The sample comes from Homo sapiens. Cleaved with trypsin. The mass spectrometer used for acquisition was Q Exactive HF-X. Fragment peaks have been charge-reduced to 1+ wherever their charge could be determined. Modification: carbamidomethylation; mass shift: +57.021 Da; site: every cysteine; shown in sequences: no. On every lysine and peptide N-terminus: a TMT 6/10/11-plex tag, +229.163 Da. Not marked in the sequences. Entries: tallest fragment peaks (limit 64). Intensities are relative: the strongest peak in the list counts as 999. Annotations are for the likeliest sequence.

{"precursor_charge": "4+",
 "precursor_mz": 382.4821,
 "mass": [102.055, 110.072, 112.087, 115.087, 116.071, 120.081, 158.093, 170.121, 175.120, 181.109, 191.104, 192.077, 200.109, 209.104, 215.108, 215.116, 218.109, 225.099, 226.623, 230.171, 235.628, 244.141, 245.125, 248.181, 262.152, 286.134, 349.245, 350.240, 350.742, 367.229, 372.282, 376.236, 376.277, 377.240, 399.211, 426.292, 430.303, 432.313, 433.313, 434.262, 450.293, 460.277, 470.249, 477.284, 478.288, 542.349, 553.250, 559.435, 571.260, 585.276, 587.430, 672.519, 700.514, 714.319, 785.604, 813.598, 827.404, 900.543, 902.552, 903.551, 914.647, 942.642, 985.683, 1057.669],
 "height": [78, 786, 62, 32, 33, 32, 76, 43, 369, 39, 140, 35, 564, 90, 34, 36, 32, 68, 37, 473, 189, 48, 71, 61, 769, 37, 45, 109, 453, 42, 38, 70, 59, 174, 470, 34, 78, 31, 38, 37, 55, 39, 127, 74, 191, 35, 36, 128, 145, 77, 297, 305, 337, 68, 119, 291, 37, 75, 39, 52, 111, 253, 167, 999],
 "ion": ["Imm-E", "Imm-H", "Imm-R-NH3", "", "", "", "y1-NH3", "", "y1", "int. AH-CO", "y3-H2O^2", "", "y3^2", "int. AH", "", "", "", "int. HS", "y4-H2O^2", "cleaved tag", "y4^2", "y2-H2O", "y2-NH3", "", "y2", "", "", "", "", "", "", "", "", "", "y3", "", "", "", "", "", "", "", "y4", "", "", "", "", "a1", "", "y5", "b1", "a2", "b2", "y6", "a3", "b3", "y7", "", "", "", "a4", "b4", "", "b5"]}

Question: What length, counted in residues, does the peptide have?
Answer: A total of 9 residues.

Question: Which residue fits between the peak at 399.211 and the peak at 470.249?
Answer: gap=71.038; residue=alanine (A); residue mass=71.037

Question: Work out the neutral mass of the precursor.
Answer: 1525.899 Da, the result of (m/z minus 1.00728) times 4.

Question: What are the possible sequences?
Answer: KILEDAHSR
Assignment confidence: high